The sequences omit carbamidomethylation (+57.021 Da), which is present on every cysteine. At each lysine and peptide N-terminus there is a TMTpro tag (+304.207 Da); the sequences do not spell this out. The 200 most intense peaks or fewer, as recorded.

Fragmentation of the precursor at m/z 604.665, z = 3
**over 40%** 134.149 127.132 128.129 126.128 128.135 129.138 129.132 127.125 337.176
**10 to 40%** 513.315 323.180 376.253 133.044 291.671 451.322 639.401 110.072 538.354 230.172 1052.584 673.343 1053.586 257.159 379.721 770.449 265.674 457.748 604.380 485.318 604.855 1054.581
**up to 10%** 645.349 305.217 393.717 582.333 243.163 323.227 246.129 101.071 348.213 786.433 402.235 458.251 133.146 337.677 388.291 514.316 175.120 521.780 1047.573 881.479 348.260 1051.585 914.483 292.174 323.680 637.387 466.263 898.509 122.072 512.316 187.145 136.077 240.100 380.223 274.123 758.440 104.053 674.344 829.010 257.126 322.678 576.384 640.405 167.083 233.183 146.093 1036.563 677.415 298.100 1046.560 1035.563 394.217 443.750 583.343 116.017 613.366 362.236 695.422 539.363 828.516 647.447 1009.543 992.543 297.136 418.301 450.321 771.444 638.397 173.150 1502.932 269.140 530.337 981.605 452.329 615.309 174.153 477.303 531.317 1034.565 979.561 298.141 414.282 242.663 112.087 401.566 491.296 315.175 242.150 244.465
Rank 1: AHCIQQMTSK
Reliability: 99%
Chemical formula: C64[13C]14H132N18[15N]4O22S2; Intensity explained: 77%; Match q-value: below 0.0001; Precursor neutral mass: 1810.973 Da
Fragment assignments:
134.15  tag reporter
127.13  tag reporter
128.13  tag reporter
126.13  tag reporter
128.14  tag reporter
129.14  tag reporter
129.13  tag reporter
127.13  tag reporter
337.18  b3++
513.32  b2
376.25  b1
133.04  immonium C(cam)
451.32  y1
639.40  y3
110.07  immonium H
538.35  y2
673.34  b3
257.16  b2++
770.45  y4
457.75  b5++
485.32  a2
645.35  a3
305.22  cleaved tag
393.72  b4++
246.13  int CI-CO
101.07  immonium Q
786.43  b4
458.25  b5++ iso1
133.15  tag reporter
337.68  b3++ iso1
514.32  b2 iso1
521.78  b6++
881.48  y5-NH3
348.26  a1
914.48  b5
898.51  y5
274.12  int CI
104.05  immonium M
674.34  b3 iso1
257.13  int QQ
640.41  y3 iso1
298.10  int HC
394.22  b4++ iso1
1009.54  y6-NH3
452.33  y1 iso1
242.15  int IQ

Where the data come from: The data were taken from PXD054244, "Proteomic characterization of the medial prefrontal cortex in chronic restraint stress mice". The sample material stems from Mus musculus. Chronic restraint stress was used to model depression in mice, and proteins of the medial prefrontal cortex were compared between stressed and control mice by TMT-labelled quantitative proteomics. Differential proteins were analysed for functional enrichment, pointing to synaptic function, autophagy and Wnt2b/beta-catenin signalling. The sample: material: medial prefrontal cortex. Protein digestion was performed with trypsin. Acquisition instrument: Orbitrap Fusion Lumos.